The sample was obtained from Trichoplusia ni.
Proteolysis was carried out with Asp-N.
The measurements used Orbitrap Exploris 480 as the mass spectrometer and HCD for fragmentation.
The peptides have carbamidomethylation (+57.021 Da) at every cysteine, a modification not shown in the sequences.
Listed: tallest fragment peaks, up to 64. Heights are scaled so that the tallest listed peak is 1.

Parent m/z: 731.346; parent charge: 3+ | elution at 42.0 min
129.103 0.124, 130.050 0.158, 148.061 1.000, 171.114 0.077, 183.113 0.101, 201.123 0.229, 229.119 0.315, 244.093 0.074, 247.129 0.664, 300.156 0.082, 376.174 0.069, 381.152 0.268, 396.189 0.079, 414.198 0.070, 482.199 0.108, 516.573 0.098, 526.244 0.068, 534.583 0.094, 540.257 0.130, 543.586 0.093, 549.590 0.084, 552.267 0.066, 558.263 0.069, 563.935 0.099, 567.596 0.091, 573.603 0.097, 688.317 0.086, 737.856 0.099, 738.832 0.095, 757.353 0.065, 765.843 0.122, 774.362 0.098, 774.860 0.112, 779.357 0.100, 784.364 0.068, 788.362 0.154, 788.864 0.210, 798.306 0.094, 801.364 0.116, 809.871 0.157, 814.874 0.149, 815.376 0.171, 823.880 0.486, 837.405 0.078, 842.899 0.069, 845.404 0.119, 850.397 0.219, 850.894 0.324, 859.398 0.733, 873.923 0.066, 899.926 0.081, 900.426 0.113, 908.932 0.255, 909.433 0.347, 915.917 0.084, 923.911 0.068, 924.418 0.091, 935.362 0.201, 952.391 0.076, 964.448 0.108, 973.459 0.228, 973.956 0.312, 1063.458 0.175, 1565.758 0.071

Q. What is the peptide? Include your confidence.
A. DQHTNSDHKPTNTVAAVEVE (confidence 99%)

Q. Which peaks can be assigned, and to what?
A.
ion	m/z
y1	148.061
b16^2	859.398
y2	247.129
b15^2	823.880
b17^2+i	909.433
b16-H2O^2+i	850.894
y2-H2O	229.119
b18^2+i	973.956
b3	381.152
b17^2	908.932
internal TV	201.123
b18^2	973.459
b16-H2O^2	850.397
b14^2+i	788.864
b8	935.362
b9	1063.458
b15-H2O^2+i	815.376
y1-H2O	130.050
b14^2	788.362
b15-H2O^2	814.874
b17-NH3^2	900.426
b18-H2O^2	964.448
b4	482.199
internal TV-H2O	183.113
b14-H2O^2	779.357
b13^2	738.832
b7	798.306
internal AVE	300.156
b17-H2O^2	899.926
internal VA	171.114
b2	244.093
internal PTNT	414.198
y3	376.174